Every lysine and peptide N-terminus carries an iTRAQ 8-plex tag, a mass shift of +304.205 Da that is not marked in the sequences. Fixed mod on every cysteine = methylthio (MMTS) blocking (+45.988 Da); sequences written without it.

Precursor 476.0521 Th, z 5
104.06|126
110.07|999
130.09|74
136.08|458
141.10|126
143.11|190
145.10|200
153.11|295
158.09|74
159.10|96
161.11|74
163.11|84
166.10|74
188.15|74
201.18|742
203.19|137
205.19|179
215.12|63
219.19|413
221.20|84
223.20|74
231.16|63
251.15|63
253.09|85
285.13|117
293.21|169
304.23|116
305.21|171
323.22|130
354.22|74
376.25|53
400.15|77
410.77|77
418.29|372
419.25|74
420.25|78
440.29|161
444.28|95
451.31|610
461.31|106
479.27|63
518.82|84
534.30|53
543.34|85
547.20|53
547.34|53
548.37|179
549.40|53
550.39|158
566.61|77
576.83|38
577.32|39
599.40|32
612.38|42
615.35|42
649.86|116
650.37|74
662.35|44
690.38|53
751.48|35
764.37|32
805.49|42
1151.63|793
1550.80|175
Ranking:
  RVFITDDFHDMM[+15.9949]PK (prob. 60%)
  RVFITDDFHDM[+15.9949]MPK (prob. 40%)
Too few site-determining ions to place the modification firmly.
Source protein: Endoplasmin (HSP90B1, P14625) | Neutral mass: 2375.224 Da
Fragment matches (top candidate): y2 +PK = 548.37; b1 +R = 461.31; b1++ = 231.16; b3++ +VF = 354.22; b4++ +I = 410.77; b7 +TDD = 1151.63; b8++ +F = 649.86; b10 +HD = 1550.80; H immonium = 110.07; intact tag = 305.21

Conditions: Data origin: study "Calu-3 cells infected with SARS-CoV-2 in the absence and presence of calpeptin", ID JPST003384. The analysed material came from Homo sapiens. The study examines how the proteome of the human lung adenocarcinoma cell line Calu-3 changes on SARS-CoV-2 infection. Infection was done with and without calpeptin, a cysteine protease inhibitor that acts on the viral protease Mpro and on host cathepsin L and calpain. Each sample was fractionated, apparently by cation exchange, and the fractions were analysed by LC-MS/MS. Sample details: strain: Calu-3; material: cells. For digestion, trypsin was used. Which instrument? TripleTOF 5600.